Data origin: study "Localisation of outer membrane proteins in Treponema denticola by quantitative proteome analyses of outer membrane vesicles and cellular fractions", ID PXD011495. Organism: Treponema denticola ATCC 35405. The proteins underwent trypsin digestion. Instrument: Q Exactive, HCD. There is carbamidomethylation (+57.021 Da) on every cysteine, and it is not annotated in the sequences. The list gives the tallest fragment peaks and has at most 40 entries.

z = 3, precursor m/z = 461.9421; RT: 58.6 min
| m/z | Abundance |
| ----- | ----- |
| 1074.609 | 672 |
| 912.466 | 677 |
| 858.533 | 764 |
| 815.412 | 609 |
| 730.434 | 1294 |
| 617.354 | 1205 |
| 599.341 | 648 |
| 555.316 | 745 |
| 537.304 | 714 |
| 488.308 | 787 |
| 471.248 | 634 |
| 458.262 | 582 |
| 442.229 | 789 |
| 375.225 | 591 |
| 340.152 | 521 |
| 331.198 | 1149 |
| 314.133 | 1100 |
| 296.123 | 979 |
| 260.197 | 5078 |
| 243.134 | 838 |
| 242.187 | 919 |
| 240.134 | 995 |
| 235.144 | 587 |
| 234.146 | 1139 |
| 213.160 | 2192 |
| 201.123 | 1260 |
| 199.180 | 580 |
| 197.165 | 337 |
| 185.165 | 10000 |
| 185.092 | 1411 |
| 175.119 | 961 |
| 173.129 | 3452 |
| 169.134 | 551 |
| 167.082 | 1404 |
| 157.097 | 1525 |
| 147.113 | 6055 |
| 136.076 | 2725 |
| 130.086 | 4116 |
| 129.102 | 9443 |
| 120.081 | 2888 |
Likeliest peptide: IVPSEKLELDLK
How sure: 99%
Theoretical neutral mass: 1382.8021 Da | Share of listed intensity explained: 74% | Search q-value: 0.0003 | Protein match: Citrate lyase acyl carrier protein (citD, Q73M76) | Location: 21-32 | Observed mass: 1382.804 Da
Fragment ions:
129.102,y1-H2O+
130.086,y1-NH3+
147.113,y1+
157.097,int. PS-CO
167.082,int. PS-H2O
185.092,int. PS
185.165,a2+
213.160,b2+
242.187,y2-H2O+
243.134,int. LE
260.197,y2+
296.123,int. PSE-H2O
314.133,int. PSE
375.225,y3+
442.229,int. PSEK
458.262,int. SEKL
471.248,int. LELD
488.308,y4+
555.316,int. PSEKL
599.341,y5-H2O+
617.354,y5+
730.434,y6+
858.533,y7+
1074.609,y9+